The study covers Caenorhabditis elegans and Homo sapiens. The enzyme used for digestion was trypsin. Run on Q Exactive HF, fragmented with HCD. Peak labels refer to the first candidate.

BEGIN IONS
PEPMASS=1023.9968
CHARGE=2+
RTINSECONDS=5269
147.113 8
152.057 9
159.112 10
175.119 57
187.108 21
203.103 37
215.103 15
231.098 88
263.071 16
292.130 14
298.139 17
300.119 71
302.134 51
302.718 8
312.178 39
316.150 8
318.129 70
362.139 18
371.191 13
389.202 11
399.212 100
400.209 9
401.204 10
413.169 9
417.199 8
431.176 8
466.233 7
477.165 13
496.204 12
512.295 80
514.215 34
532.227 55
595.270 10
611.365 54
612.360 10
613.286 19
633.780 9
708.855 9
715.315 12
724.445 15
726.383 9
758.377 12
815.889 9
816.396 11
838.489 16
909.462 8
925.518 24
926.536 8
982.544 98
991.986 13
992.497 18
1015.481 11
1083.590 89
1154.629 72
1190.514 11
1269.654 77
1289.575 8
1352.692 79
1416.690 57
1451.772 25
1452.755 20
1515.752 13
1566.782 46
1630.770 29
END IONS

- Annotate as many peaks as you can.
  175.119 = y1 +R; 312.178 = y2 +H; 399.212 = y3 +S; 512.295 = y4 +L; 611.365 = y5 +V; 724.445 = y6 +I; 838.489 = y7 +N; 925.518 = y8 +S; 982.544 = y9 +G; 1083.590 = y10 +T; 1154.629 = y11 +A; 1269.654 = y12 +D; 1416.690 = y13 +M[+15.9949]; 708.855 = y13^2; 1515.752 = y14 +V; 758.377 = y14^2; 1630.770 = y15 +D; 815.889 = y15^2; 231.098 = b2 +TE; 318.129 = b3 +S; 417.199 = b4 +V; 532.227 = b5 +D; 1352.692 = y13-CH4SO; 726.383 = y14-CH4SO^2; 1566.782 = y15-CH4SO; 300.119 = b3-H2O; 514.215 = b5-H2O; 613.286 = b6-H2O; 203.103 = a2; 389.202 = a4; 991.986 = prec-CH4SO^2; 1015.481 = prec-NH3^2; 159.112 = int. SV-CO; 187.108 = int. SV; 215.103 = int. VD; 263.071 = int. M[+15.9949]D; 298.139 = int. ESV-H2O; 302.134 = int. SVD; 316.150 = int. ESV; 362.139 = int. DVM[+15.9949]; 401.204 = int. SVDV; 431.176 = int. ESVD; 477.165 = int. DVM[+15.9949]D; 816.396 = y15^2 iso1

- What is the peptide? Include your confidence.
  TESVDVM[+15.9949]DATGSNIVLSHR - confident

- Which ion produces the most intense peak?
  The ion y3 accounts for m/z 399.212: the last 3 residues (SHR), charge 1+.